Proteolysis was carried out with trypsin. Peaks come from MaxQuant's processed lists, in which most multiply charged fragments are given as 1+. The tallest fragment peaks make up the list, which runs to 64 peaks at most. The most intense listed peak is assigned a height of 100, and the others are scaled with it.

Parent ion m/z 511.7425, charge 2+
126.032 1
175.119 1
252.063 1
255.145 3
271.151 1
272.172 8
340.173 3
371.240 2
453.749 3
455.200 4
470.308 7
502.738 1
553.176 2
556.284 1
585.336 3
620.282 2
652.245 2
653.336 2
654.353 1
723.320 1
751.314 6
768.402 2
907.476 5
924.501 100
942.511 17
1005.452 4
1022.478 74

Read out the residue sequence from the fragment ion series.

Converting the precursor at m/z 511.7425 (2+) to neutral mass gives 1021.470 Da.

y ladder, starting at 19.018 for water plus a proton, read from the C-terminus:
y1 175.119: +156.101 = R
y2 272.172: +97.053 = P
y3 371.240: +99.068 = V
y4 470.308: +99.068 = V
y5 585.336: +115.028 = D
Beyond the last y ion, up to the whole peptide (MH+): 437.14 = an unresolved gap

b series (read from the N-terminus; start 1.007, a proton):
b2 271.151: +270.144 = possibly N + R (order not shown)
b ion 553.176: +282.025 = an unresolved gap
b ion 652.245: +99.069 = V
b ion 751.314: +99.069 = V
Subtract the last b ion from the whole peptide (MH+, less water): 253.15 = possibly P + R (order not shown)

Given the precursor mass, the b ion at 271.151 and the y ion at 585.336 break bonds that are 167.00 apart: S(+79.97)

Reading, N- to C-terminus: [270.144]S[Phospho]DVVPR (unresolved stretches are given as masses).

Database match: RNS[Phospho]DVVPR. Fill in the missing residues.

RN weighs 270.144, for the gap of 270.144.
Calculated mass 1021.471 Da; observed 1021.470 Da.

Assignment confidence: 0.99
Fragment assignments:
175.119	y1
272.172	y2
371.240	y3
470.308	y4
585.336	y5
271.151	b2
553.176	b4
652.245	b5
751.314	b6
255.145	y2-NH3
654.353	y6-H3PO4
768.402	y7-H3PO4
340.173	b3-H3PO4
455.200	b4-H3PO4
653.336	b6-H3PO4
723.320	a6
502.738	parent-H2O++
1022.478	parent